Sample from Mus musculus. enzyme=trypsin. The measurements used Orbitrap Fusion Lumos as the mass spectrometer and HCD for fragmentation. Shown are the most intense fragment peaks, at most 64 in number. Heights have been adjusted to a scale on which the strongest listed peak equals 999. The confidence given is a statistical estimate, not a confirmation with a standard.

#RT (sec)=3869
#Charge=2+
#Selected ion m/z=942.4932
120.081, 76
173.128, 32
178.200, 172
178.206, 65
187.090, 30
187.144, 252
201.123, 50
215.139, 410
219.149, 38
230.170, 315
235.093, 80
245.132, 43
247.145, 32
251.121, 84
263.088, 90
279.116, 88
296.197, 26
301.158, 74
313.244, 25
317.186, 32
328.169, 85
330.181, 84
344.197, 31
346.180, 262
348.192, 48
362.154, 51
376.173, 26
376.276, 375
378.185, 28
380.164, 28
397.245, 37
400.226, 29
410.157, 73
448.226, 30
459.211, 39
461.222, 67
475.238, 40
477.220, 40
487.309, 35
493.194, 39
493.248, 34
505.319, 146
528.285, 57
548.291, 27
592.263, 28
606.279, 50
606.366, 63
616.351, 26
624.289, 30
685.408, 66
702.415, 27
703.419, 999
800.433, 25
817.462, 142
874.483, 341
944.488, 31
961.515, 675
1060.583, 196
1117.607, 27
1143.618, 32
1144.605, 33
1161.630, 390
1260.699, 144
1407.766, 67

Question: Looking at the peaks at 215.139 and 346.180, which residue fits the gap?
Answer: They sit 131.041 apart, and that matches methionine (M) (residue mass 131.040).

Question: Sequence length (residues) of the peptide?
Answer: Peptide length = 15 residues.

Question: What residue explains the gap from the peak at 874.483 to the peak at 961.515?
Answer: The difference is 87.032, which corresponds to serine (S), residue mass 87.032.

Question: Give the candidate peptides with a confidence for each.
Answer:
  TLMMFVTVSGNPTEK[TMT6plex] - firm

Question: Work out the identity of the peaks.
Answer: 120.081 (imm. F) | 173.128 (int. VT-CO) | 187.144 (a2) | 201.123 (int. VT) | 215.139 (b2) | 219.149 (int. FV-CO) | 230.170 (intact tag) | 235.093 (int. MM-CO) | 245.132 (int. LM) | 247.145 (int. FV) | 251.121 (int. MF-CO) | 263.088 (int. MM) | 279.116 (int. MF) | 328.169 (b3-H2O) | 330.181 (int. FVT-H2O) | 346.180 (b3) | 348.192 (int. FVT) | 376.173 (int. LMM) | 376.276 (y1) | 378.185 (int. MFV) | 410.157 (int. MMF) | 459.211 (b4-H2O) | 477.220 (b4) | 487.309 (y2-H2O) | 505.319 (y2) | 606.279 (b5-H2O) | 606.366 (y3) | 624.289 (b5) | 685.408 (y4-H2O) | 703.419 (y4) | 800.433 (y5-NH3) | 817.462 (y5) | 874.483 (y6) | 944.488 (y7-NH3) | 961.515 (y7) | 1060.583 (y8) | 1143.618 (y9-H2O) | 1144.605 (y9-NH3) | 1161.630 (y9) | 1260.699 (y10) | 1407.766 (y11)

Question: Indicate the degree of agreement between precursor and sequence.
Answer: The calculated m/z comes out at 942.4941, for an error of -0.9 ppm.

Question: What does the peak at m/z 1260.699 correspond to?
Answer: m/z 1260.699, ion y10, the last 10 residues (VTVSGNPTEK), charge 1+.

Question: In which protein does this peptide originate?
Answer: LRP chaperone MESD (Mesd, Q9ERE7), residues 104 to 118.

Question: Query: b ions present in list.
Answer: b2, b3, b4 and b5.